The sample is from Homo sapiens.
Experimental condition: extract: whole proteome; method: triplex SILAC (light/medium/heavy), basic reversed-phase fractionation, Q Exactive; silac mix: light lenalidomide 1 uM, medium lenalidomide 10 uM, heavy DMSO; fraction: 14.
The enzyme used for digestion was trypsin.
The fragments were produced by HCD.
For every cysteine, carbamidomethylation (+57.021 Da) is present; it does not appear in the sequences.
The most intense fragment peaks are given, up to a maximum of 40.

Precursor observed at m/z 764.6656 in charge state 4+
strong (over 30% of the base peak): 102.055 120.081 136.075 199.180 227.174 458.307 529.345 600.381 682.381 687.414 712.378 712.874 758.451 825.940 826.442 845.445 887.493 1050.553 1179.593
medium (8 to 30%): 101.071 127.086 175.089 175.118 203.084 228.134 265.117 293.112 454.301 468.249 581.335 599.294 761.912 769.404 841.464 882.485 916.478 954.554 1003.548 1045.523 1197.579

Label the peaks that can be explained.
136.08 [imm. Y], 758.45 [y8], 687.41 [y7], 227.17 [b2], 826.44 [b15(2+) iso1], 529.35 [y5], 199.18 [a2], 825.94 [b15(2+)], 458.31 [y4], 887.49 [y9], 1050.55 [y10], 600.38 [y6], 712.87 [b13(2+) iso1], 1179.59 [y11], 712.38 [b13(2+)], 102.06 [imm. E], 882.49 [b16(2+)], 228.13 [internal VQ], 293.11 [internal EY], 101.07 [imm. Q], 761.91 [b14(2+)], 1003.55 [b18(2+)], 265.12 [internal EY-CO], 454.30 [b4], 175.12 [y1]

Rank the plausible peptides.
LIVQPNTRLEGSDVQLLEYEASAAGLIR (confidence 99%)